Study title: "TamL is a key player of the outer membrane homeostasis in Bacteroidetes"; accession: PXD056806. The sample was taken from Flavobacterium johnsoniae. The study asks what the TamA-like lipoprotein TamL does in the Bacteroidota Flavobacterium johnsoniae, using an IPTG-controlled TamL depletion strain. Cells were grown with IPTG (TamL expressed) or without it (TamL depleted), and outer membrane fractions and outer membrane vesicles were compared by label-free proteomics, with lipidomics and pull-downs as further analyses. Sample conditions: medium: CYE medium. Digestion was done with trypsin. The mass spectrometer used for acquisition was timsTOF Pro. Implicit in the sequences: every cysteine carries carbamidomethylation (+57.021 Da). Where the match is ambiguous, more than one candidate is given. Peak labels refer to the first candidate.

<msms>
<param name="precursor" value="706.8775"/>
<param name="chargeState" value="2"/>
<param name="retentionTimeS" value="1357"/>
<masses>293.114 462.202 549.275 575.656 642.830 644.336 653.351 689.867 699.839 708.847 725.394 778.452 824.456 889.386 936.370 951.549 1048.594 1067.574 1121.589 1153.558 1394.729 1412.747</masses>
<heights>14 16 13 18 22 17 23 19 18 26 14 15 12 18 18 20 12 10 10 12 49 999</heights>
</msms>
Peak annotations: 653.35 is y5; 951.55 is y8; 642.83 is y11^2; 462.20 is b4; 1153.56 is b10; 1412.75 is precursor
Assignment: KSMDKVAYETLK (fairly high)
Calculated monoisotopic mass: 1411.7381 Da
Precursor error: +1.7 ppm
Matched intensity: 79%
Backbone bonds with an ion: 4 of 11
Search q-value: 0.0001
Taxon: Flavobacterium johnsoniae
Precursor neutral mass: 1411.740 Da
Order not shown by the fragments: S2-D4, K5-A7, Y8-T10, L11-K12